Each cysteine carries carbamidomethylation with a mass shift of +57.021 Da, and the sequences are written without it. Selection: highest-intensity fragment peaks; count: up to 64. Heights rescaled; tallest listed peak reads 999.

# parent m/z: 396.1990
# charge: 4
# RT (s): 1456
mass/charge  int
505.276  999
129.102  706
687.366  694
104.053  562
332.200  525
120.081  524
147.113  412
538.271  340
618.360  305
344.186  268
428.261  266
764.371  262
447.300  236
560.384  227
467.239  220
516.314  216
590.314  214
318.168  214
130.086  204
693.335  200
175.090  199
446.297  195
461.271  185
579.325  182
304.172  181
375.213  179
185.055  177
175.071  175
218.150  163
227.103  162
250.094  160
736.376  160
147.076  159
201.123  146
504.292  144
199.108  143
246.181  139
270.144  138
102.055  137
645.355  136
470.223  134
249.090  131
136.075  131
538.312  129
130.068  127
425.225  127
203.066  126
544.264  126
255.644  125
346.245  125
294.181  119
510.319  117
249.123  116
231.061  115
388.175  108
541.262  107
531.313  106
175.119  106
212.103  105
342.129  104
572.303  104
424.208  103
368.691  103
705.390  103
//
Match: MAFRYPEPEDKAK (99%)
Formula: C71H108N18O21S | Calculated monoisotopic mass: 1580.7657 Da | Precursor mass error: +0.7 ppm | Matched intensity: 40% | Bond coverage: 6 of 12 | Protein: NAD-dependent malic enzyme, mitochondrial (ME2, P23368) | Position in protein: 539-551
Interpreted peaks: [(147.113, "y1"), (218.150, "y2"), (346.245, "y3"), (461.271, "y4"), (590.314, "y5"), (687.366, "y6"), (344.186, "y6++"), (129.102, "y1-H2O"), (130.086, "y1-NH3"), (201.123, "y2-NH3"), (572.303, "y5-H2O"), (175.090, "a2"), (342.129, "int. PED"), (375.213, "int. AFR"), (467.239, "int. FRY"), (470.223, "int. PEDK"), (541.262, "int. PEDKA"), (102.055, "imm(E)"), (104.053, "imm(M)"), (120.081, "imm(F)"), (136.075, "imm(Y)")]

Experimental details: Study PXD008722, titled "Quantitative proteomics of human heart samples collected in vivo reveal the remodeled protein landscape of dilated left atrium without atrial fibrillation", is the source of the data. The sample comes from Homo sapiens. The sample: material: right atrium biopsy; clinical group: mitral valve regurgitation; fraction: 11. The peptides come from proteins digested with trypsin. Acquired on Q Exactive with HCD.